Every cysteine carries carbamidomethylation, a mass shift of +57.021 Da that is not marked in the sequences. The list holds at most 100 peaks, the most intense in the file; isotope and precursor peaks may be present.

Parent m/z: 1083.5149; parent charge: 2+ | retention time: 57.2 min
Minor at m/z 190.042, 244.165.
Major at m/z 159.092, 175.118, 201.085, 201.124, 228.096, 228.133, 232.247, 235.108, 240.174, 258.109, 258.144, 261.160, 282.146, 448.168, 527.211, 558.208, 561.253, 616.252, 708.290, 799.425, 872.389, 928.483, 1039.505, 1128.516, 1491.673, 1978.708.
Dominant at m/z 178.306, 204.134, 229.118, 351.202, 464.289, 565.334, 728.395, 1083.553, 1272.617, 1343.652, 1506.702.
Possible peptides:
1) LDSSTGVYASEQEAYTLFGK: secure, 99%
Modified residues: none; Elemental formula: C96H144N22O35; Calculated mass: 2165.0164 Da; Matched intensity: 60%; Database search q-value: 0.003; Observed mass: 2165.015 Da
Peak identities: {"201.09": "EA internal", "201.12": "a2", "204.13": "y2", "229.12": "b2", "235.11": "YA internal", "258.11": "EQ internal", "258.14": "TGV internal", "261.16": "LF internal", "351.20": "y3", "464.29": "y4", "561.25": "b6", "565.33": "y5", "728.40": "y6", "799.43": "y7", "928.48": "y8", "1039.51": "y9-NH3", "1272.62": "y11", "1343.65": "y12", "1506.70": "y13"}

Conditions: Sample details: organism: Dichocoenia stokesii; material: coral nubbin (tissue with skeleton). The enzyme used for digestion was trypsin. Acquisition instrument: Orbitrap Fusion Lumos.